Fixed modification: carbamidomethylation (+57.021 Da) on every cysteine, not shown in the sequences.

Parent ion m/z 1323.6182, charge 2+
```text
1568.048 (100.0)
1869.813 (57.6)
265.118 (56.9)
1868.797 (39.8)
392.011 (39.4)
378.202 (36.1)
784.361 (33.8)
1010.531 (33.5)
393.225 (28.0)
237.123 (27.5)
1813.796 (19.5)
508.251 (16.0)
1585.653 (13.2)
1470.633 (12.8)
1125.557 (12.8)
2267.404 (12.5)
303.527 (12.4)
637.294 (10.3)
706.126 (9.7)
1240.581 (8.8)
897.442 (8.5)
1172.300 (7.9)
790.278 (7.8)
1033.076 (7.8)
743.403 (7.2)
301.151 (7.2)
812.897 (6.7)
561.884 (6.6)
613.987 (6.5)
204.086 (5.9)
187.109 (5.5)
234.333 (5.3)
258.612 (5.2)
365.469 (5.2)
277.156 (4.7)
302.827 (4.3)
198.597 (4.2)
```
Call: TYLVSNVGGGIDDDDDLIFEDFAR (confidence 99%)
PTMs: none
Elemental formula: C116H172N28O43
Theoretical neutral mass: 2645.2133 Da
Matched intensity: 54%
Cleavages seen: 13 of 23
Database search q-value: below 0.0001
From protein: Putative beta-arrestin 1 (A0A3Q0KKD3)
Species: Schistosoma mansoni
Neutral mass: 2645.222 Da
Residues whose order the peaks leave open: T1-Y2, V4-V7, G8-I11, F22-R24
Fragment ions: 393.225 y3 +FAR, 508.251 y4 +D, 637.294 y5 +E, 784.361 y6 +F, 897.442 y7 +I, 1010.531 y8 +L, 1125.557 y9 +D, 1240.581 y10 +D, 1470.633 y12 +DD, 1585.653 y13 +D, 1869.813 y17, 265.118 b2 +TY, 378.202 b3 +L, 237.123 a2, 187.109 VS internal, 277.156 YL internal, 301.151 VSN internal

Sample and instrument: Biological source: Schistosoma mansoni. Sample conditions: material: esophageal fragment; time: adult, 45 days after mouse infection. The sample was digested using trypsin.